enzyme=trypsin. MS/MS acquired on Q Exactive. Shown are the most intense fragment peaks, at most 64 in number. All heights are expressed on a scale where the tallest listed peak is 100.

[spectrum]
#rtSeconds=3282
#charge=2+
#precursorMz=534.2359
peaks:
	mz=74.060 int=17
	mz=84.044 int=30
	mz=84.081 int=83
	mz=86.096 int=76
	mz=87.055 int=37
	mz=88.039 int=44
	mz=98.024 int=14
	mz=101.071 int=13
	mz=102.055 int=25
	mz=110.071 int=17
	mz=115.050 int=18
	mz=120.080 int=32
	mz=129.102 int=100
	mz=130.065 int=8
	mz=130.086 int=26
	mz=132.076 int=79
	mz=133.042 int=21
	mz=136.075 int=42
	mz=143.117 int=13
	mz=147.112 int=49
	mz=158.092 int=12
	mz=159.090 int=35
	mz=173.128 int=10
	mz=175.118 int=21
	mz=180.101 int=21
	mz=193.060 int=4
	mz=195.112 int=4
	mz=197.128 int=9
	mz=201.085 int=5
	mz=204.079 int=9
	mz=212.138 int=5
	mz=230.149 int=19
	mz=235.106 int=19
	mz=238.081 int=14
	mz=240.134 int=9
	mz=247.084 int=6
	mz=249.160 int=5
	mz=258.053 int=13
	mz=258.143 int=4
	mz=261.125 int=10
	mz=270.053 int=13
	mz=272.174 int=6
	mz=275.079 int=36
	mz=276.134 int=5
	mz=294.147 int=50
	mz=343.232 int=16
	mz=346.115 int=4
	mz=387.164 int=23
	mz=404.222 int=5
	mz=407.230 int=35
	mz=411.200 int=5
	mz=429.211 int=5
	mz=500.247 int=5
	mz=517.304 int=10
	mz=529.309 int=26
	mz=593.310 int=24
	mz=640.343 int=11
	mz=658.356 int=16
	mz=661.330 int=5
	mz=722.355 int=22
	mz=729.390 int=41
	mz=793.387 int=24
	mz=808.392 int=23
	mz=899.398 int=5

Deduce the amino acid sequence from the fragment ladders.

For precursor m/z 534.2359 and charge 2+: neutral mass 1066.457 Da.

y ladder, read from the C-terminal end, beginning with water plus a proton (19.018):
y1 147.112: +128.094 = K
y2 294.147: +147.035 = M(+15.99)
y3 407.230: +113.083 = L/I
y4 593.310: +186.080 = W
y5 722.355: +129.045 = E
y6 793.387: +71.032 = A
Spacing between the final y ion and MH+: 274.08 = a gap that may be C(+57.02) + N (this step gives no order)

The b-ion series, read from the N-terminus, with a start of 1.007 (one proton):
b2 275.079: +274.072 = a gap that may be C(+57.02) + N (this step gives no order)
b3 346.115: +71.036 = A

That gives [274.072]AEWLM(ox)K; these steps do not settle the rest. L stands for leucine or isoleucine, which have the same mass.

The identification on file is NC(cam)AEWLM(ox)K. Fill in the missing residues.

- NC(cam): calculated 274.074, observed 274.072
The peptide's calculated mass is 1066.458 Da.

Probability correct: 99%
Assignments: 84.044 is E-H2O immonium, 84.081 is K-NH3 immonium, 86.096 is L/I immonium, 87.055 is a1+, 102.055 is E immonium, 129.102 is y1-H2O+, 130.086 is y1-NH3+, 133.042 is C(cam) immonium, 147.112 is y1+, 159.090 is W immonium, 230.149 is y2-CH4SO+, 247.084 is a2+, 258.053 is b2-NH3+, 275.079 is b2+, 276.134 is y2-H2O+, 294.147 is y2+, 343.232 is y3-CH4SO+, 346.115 is b3+, 387.164 is int. AEW, 407.230 is y3+, 411.200 is int. EWL-H2O, 429.211 is int. EWL, 500.247 is int. AEWL, 529.309 is y4-CH4SO+, 593.310 is y4+, 658.356 is y5-CH4SO+, 722.355 is y5+, 729.390 is y6-CH4SO+, 793.387 is y6+